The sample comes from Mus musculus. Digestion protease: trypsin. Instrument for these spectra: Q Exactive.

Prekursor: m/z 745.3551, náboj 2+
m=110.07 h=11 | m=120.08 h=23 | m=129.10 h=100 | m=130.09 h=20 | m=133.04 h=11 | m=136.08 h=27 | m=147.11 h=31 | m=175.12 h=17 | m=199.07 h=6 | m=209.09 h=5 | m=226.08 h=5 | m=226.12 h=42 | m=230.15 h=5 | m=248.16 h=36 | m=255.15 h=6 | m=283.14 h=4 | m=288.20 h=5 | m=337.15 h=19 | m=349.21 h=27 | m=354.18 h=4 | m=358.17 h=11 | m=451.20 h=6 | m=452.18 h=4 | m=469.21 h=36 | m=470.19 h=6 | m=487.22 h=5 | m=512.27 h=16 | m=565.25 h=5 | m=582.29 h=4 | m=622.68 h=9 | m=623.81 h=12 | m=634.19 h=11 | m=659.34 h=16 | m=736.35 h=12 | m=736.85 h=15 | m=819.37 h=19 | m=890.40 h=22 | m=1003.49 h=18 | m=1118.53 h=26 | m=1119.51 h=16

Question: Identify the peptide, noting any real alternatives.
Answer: ENKDLAC[Carbamidomethyl]FYTTK
Match probability: 0.99

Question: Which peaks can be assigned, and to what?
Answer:
120.08 Imm-F
129.10 y1-H2O
130.09 y1-NH3
133.04 Imm-C(cam)
136.08 Imm-Y
147.11 y1
226.08 b2-H2O
230.15 y2-H2O
248.16 y2
349.21 y3
354.18 b3-H2O
469.21 b4-H2O
470.19 b4-NH3
487.22 b4
512.27 y4
582.29 b5-H2O
623.81 y10²⁺
659.34 y5
736.35 precursor-H2O²⁺
736.85 precursor-NH3²⁺
819.37 y6
890.40 y7
1003.49 y8
1118.53 y9

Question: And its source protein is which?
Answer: DnaJ heat shock protein family (Hsp40) member C13 (Dnajc13, D4AFX7), residues 6 to 17.

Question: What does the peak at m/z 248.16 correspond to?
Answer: The peak at m/z 248.16 comes from y2, that is, the last 2 residues (TK), charge 1+.